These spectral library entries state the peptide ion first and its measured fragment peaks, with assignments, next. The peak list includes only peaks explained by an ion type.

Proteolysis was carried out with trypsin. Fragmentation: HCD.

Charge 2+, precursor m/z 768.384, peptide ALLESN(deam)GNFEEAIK
120.08(22) F immonium;
129.10(13) y1-H2O;
130.09(11) y1-NH3;
147.11(22) y1;
157.13(85) a2;
185.13(100) b2;
199.18(9) int(LL-CO);
215.14(31) int(LE-CO);
227.18(6) int(LL);
243.13(34) int(LE);
260.20(8) y2;
298.21(23) b3;
314.17(4) int(EAI);
331.23(12) y3;
406.16(4) int(FEE);
442.27(3) y4-H2O;
460.28(17) y4;
589.32(13) y5;
736.39(14) y6;
907.45(33) y8;
947.45(3) b9;
1022.48(24) y9;
1109.51(79) y10;
1220.55(18) y11-H2O;
1238.56(51) y11;
1351.64(23) y12
Certainty: 99%